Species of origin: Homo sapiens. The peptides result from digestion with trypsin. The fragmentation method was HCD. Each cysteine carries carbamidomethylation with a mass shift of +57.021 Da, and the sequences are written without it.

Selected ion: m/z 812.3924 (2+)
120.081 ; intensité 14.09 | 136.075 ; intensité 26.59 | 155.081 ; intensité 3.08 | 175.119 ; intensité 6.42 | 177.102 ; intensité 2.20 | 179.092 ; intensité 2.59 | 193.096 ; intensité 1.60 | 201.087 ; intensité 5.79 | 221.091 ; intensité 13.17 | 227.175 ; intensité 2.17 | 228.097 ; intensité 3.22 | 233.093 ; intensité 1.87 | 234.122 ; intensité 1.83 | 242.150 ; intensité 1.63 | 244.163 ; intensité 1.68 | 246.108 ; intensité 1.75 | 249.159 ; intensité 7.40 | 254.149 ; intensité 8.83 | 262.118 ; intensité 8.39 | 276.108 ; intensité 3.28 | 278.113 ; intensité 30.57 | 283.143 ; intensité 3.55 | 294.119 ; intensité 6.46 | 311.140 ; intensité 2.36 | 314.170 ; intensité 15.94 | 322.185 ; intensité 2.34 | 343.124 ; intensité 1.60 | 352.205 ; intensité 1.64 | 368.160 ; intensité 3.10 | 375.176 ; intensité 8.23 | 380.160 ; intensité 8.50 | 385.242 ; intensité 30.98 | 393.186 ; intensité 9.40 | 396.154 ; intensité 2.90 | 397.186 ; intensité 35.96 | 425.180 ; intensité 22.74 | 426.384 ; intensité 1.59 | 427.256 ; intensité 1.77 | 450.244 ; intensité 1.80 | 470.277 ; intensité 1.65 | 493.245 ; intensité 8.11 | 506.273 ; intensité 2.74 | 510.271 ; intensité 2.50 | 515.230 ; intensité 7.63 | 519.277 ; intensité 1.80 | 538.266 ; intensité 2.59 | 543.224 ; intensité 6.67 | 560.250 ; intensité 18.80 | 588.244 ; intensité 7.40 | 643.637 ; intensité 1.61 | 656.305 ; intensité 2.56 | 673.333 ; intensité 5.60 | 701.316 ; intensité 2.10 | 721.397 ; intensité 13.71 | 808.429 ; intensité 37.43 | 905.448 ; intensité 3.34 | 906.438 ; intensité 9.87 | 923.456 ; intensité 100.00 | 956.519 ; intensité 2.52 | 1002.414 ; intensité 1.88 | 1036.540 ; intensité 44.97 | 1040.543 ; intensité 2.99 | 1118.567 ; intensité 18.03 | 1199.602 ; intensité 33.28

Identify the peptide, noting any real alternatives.
YGGFYIN[Deamidated]SGTLQFR
Match confidence: near certain, 99%

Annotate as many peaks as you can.
* 120.081 = imm F
* 136.075 = imm Y
* 175.119 = y1
* 193.096 = a2
* 221.091 = b2
* 228.097 = SGT-H2O internal
* 242.150 = LQ internal
* 246.108 = SGT internal
* 262.118 = GGF internal
* 278.113 = b3
* 283.143 = FY-CO internal
* 311.140 = FY internal
* 322.185 = y2
* 368.160 = GFY internal
* 397.186 = a4
* 425.180 = b4
* 450.244 = y3
* 560.250 = a5
* 588.244 = b5
* 721.397 = y6
* 808.429 = y7
* 905.448 = y8-H2O
* 906.438 = y8-NH3
* 923.456 = y8
* 1036.540 = y9
* 1199.602 = y10

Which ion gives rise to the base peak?
m/z 923.456 represents y8, namely the last 8 residues (NSGTLQFR), charge 1+.

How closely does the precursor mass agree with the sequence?
Expected m/z 812.3937; deviation -1.6 ppm.

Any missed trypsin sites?
It has none.